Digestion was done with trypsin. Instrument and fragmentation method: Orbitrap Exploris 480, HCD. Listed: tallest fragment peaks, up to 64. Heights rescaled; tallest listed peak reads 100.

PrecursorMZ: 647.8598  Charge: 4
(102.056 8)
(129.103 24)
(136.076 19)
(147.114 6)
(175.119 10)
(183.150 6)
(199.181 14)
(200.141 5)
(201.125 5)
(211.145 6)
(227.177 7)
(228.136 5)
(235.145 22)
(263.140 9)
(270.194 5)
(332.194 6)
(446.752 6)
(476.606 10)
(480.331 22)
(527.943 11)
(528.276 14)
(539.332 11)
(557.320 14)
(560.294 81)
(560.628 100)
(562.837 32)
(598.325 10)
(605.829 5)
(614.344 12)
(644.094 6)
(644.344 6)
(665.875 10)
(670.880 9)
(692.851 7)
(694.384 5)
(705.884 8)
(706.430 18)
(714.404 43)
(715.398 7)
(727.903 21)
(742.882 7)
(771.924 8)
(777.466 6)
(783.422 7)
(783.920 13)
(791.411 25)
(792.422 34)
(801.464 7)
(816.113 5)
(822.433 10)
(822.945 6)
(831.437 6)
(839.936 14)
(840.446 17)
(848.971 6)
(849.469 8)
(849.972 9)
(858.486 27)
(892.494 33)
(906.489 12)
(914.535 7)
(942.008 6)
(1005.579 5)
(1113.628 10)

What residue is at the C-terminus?
It is lysine (K).

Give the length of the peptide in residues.
23 residues.

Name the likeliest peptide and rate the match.
IRPLPEADLENLNPAEKLKDGQK [99%]

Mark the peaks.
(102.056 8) immonium E
(129.103 24) y(1)-H2O
(136.076 19) ?
(147.114 6) y(1)
(175.119 10) b(3)-H2O^2+
(183.150 6) ?
(199.181 14) ?
(200.141 5) ?
(201.125 5) ?
(211.145 6) ?
(227.177 7) ?
(228.136 5) ?
(235.145 22) ?
(263.140 9) ?
(270.194 5) b(2)
(332.194 6) y(3)
(446.752 6) b(8)^2+
(476.606 10) ?
(480.331 22) b(4)
(527.943 11) ?
(528.276 14) ?
(539.332 11) ?
(557.320 14) y(10)^2+
(560.294 81) ?
(560.628 100) ?
(562.837 32) ?
(598.325 10) ?
(605.829 5) y(11)-NH3^2+
(614.344 12) y(11)^2+
(644.094 6) ?
(644.344 6) ?
(665.875 10) ?
(670.880 9) y(12)^2+
(692.851 7) ?
(694.384 5) ?
(705.884 8) ?
(706.430 18) b(6)
(714.404 43) ?
(715.398 7) ?
(727.903 21) y(13)^2+
(742.882 7) ?
(771.924 8) ?
(777.466 6) b(7)
(783.422 7) y(14)-H2O^2+
(783.920 13) y(14)-NH3^2+
(791.411 25) ?
(792.422 34) y(14)^2+
(801.464 7) ?
(816.113 5) ?
(822.433 10) b(15)^2+
(822.945 6) ?
(831.437 6) ?
(839.936 14) ?
(840.446 17) y(15)-NH3^2+
(848.971 6) y(15)^2+
(849.469 8) y(15)^2+ isotope
(849.972 9) y(15)^2+ 2nd isotope
(858.486 27) ?
(892.494 33) b(8)
(906.489 12) y(16)^2+
(914.535 7) ?
(942.008 6) y(17)^2+
(1005.579 5) b(9)
(1113.628 10) y(10)

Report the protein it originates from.
Competence protein ComEA helix-hairpin-helix repeat region (DEACI_0014, A0A8S0WDN7), residues 72 to 94.

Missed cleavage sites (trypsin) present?
Number missed: 2, directly after K17 and K19.